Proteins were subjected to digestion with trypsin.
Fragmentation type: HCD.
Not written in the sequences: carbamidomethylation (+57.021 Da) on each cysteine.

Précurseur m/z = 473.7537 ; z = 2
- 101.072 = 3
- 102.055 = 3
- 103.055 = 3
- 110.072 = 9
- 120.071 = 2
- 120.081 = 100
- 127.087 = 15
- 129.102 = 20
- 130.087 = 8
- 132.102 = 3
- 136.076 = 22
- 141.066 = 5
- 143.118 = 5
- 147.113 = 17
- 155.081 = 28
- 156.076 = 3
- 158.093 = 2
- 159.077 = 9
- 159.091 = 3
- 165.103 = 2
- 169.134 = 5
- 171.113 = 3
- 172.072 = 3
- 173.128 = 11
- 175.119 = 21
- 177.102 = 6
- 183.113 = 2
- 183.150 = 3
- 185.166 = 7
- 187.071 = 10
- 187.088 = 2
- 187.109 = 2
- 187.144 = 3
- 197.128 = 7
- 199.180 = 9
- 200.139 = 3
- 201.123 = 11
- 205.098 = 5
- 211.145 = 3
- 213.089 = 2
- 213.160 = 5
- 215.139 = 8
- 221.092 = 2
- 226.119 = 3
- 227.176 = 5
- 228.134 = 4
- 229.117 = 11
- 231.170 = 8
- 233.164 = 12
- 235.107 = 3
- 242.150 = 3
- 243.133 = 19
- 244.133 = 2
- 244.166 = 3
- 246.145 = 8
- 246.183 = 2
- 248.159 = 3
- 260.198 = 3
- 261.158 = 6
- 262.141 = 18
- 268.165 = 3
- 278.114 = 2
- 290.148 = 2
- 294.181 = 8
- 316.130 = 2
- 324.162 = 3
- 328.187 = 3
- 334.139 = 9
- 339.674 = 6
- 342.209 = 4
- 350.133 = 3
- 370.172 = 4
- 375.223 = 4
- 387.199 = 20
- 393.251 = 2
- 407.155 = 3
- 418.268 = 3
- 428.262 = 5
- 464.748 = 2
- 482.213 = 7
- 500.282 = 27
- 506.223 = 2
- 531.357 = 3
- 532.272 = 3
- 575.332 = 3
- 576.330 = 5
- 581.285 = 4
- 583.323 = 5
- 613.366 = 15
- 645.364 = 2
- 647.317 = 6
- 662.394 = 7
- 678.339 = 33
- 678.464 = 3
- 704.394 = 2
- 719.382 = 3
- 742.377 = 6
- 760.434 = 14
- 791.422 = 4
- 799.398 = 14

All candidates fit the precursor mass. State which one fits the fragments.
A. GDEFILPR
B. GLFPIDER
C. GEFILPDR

C = GEFILPDR. Compare the matched b and y ions: 1 for A, 3 for B and 8 for C.

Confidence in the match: 0.99
Fragment annotation:
102.055 → imm. E
120.081 → imm. F
158.093 → y1-NH3
159.077 → a2
175.119 → y1
187.071 → b2
290.148 → y2
316.130 → b3-H2O
334.139 → b3
370.172 → y3-NH3
387.199 → y3
464.748 → precursor-H2O++
500.282 → y4
613.366 → y5
760.434 → y6